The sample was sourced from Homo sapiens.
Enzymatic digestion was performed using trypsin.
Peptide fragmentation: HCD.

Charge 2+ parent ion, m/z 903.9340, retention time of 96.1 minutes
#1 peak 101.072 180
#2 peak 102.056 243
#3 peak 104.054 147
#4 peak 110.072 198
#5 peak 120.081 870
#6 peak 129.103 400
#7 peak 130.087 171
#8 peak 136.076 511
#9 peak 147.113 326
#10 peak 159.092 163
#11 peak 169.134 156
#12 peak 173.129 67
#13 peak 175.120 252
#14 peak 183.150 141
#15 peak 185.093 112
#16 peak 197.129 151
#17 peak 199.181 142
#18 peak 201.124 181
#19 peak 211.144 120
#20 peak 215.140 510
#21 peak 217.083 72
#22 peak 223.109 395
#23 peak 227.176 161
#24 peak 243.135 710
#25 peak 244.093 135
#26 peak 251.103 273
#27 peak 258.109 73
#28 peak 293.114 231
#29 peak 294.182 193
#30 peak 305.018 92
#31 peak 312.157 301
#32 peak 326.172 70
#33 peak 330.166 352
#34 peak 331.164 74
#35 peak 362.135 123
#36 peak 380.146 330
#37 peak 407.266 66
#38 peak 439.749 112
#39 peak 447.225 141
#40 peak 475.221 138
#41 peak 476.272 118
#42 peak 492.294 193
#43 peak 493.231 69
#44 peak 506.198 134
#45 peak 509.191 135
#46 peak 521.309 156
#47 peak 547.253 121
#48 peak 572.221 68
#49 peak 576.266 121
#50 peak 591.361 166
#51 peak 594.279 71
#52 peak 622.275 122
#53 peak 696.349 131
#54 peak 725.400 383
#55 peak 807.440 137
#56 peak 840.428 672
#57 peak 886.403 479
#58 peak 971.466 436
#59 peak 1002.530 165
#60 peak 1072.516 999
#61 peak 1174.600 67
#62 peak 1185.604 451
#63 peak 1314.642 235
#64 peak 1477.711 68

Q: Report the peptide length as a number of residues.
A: Peptide length = 15 residues.

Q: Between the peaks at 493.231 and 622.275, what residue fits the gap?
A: Between the peaks lies a gap of 129.044, matching glutamate (E), for which the residue mass is 129.043.

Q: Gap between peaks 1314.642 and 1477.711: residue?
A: Gap: 163.069 | Match: tyrosine (Y) | Residue mass: 163.063

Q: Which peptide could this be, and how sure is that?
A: LESYEITMN(+0.98)GFNLFK
Assignment confidence: very strong, 99%
Close rivals: none close

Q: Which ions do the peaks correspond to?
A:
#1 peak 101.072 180 ?
#2 peak 102.056 243 imm(E)
#3 peak 104.054 147 imm(M)
#4 peak 110.072 198 ?
#5 peak 120.081 870 imm(F)
#6 peak 129.103 400 y1-H2O
#7 peak 130.087 171 y1-NH3
#8 peak 136.076 511 imm(Y)
#9 peak 147.113 326 y1
#10 peak 159.092 163 ?
#11 peak 169.134 156 ?
#12 peak 173.129 67 ?
#13 peak 175.120 252 ?
#14 peak 183.150 141 ?
#15 peak 185.093 112 ?
#16 peak 197.129 151 ?
#17 peak 199.181 142 ?
#18 peak 201.124 181 ?
#19 peak 211.144 120 ?
#20 peak 215.140 510 a2
#21 peak 217.083 72 internal-ES
#22 peak 223.109 395 internal-SY-CO
#23 peak 227.176 161 ?
#24 peak 243.135 710 b2
#25 peak 244.093 135 ?
#26 peak 251.103 273 internal-SY
#27 peak 258.109 73 ?
#28 peak 293.114 231 internal-YE
#29 peak 294.182 193 y2
#30 peak 305.018 92 ?
#31 peak 312.157 301 b3-H2O
#32 peak 326.172 70 ?
#33 peak 330.166 352 b3
#34 peak 331.164 74 ?
#35 peak 362.135 123 internal-ESY-H2O
#36 peak 380.146 330 internal-ESY
#37 peak 407.266 66 y3
#38 peak 439.749 112 ?
#39 peak 447.225 141 ?
#40 peak 475.221 138 b4-H2O
#41 peak 476.272 118 ?
#42 peak 492.294 193 ?
#43 peak 493.231 69 b4
#44 peak 506.198 134 ?
#45 peak 509.191 135 internal-ESYE
#46 peak 521.309 156 y4
#47 peak 547.253 121 ?
#48 peak 572.221 68 ?
#49 peak 576.266 121 ?
#50 peak 591.361 166 ?
#51 peak 594.279 71 a5
#52 peak 622.275 122 b5
#53 peak 696.349 131 ?
#54 peak 725.400 383 y6
#55 peak 807.440 137 ?
#56 peak 840.428 672 y7
#57 peak 886.403 479 ?
#58 peak 971.466 436 y8
#59 peak 1002.530 165 ?
#60 peak 1072.516 999 y9
#61 peak 1174.600 67 ?
#62 peak 1185.604 451 y10
#63 peak 1314.642 235 y11
#64 peak 1477.711 68 y12